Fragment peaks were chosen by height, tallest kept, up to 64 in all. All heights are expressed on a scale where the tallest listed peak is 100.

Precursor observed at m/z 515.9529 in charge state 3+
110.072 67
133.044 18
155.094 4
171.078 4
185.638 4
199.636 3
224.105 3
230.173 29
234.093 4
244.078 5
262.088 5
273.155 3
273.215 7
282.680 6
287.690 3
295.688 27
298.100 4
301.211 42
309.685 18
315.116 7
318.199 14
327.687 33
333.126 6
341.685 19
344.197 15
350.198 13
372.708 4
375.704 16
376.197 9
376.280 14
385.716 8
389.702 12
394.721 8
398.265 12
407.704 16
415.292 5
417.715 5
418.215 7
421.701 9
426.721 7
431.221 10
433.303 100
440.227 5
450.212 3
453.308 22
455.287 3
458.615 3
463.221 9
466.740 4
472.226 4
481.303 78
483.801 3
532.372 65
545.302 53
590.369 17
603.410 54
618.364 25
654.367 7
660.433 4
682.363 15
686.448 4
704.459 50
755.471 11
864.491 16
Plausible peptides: {"(+229.16)-APM(+15.99)HC(+57.02)TAVGK(+229.16)": 0.99}
PTMs: a TMT 6/10/11-plex tag on the N-terminus, oxidation on M3, carbamidomethylation on C5 and a TMT 6/10/11-plex tag on K10 | Elemental formula: C60[13C]8H114N16[15N]2O18S2 | Error: +10.3 ppm | Intensity explained: 69% | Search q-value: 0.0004 | Organism: Desulfitobacterium hafniense
Peak annotations: 433.303 (y2) | 481.303 (b3-CH4SO) | 110.072 (imm. H) | 532.372 (y3) | 603.410 (y4) | 545.302 (b3) | 704.459 (y5) | 301.211 (b1) | 230.173 (tag ion) | 618.364 (b4-CH4SO) | 341.685 (b4(2+)) | 133.044 (imm. C(cam)) | 864.491 (y6) | 682.363 (b4) | 376.280 (y1) | 398.265 (b2) | 421.701 (b5(2+)) | 463.221 (b6-H2O(2+)) | 315.116 (int. C(+57.02)TA-H2O) | 273.215 (a1) | 654.367 (a4) | 333.126 (int. C(+57.02)TA) | 244.078 (int. C(+57.02)T-H2O) | 415.292 (y2-H2O) | 262.088 (int. C(+57.02)T) | 472.226 (b6(2+)) | 234.093 (int. C(+57.02)T-CO) | 298.100 (int. HC(+57.02)) | 686.448 (y5-H2O)

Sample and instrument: Sample: Desulfitobacterium hafniense DCB-2. Recorded for this sample: strain: DCB-2; material: cells; extract: OFF-Gel peptide fraction; fraction: 12. Digestion of the proteins employed trypsin. The mass spectrometer used was Orbitrap Fusion Lumos, with HCD as the fragmentation method.